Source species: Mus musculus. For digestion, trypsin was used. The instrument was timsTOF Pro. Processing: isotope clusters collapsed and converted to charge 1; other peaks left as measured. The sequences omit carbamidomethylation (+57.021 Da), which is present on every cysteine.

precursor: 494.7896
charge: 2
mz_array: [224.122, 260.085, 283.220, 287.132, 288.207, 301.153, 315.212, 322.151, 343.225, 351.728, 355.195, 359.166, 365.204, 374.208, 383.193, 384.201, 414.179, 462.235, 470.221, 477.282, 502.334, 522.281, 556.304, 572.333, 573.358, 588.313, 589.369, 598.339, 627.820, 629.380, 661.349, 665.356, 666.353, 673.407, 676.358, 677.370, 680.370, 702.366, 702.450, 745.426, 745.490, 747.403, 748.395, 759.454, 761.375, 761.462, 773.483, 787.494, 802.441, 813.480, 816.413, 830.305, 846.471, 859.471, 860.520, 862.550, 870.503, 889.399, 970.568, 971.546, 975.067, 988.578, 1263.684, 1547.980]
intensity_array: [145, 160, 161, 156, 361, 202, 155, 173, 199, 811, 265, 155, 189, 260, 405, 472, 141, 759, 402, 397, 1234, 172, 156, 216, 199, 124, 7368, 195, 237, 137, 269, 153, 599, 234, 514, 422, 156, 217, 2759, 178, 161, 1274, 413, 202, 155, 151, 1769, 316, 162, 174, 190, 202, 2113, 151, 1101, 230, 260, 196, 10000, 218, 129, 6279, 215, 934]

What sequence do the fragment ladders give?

The precursor's neutral mass is 987.565 Da, given m/z 494.7896 and charge 2+.

From a start of water plus a proton (19.018), the y ions read from the C-terminal end:
y2 288.207: +269.189 = a gap that fits L/I + R (order open)
y? 502.334: +214.127 = a gap that fits L/I + T (order open)
y? 589.369: +87.035 = S
y? 702.450: +113.081 = L/I
y? 773.483: +71.033 = A
y? 860.520: +87.037 = S
From the last y ion to the intact peptide (MH+): 128.05 = Q

These steps get as far as QSALS<214.127><269.189>, leaving the gaps open. L is written for L/I.

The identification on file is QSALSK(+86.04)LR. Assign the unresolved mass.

K(+86.04) weighs 214.132, for the gap of 214.127.
LR weighs 269.185, for the gap of 269.189.
The whole peptide comes to 987.571 Da, against 987.565 measured.

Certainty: very likely
Assignments: b3 = 287.132 | y2 = 288.207 | y5++ = 351.728 | b4-NH3 = 383.193 | b5-NH3 = 470.221 | y3 = 502.334 | y4-NH3 = 572.333 | y4 = 589.369 | y5 = 702.450 | y6 = 773.483 | y7 = 860.520 | p = 988.578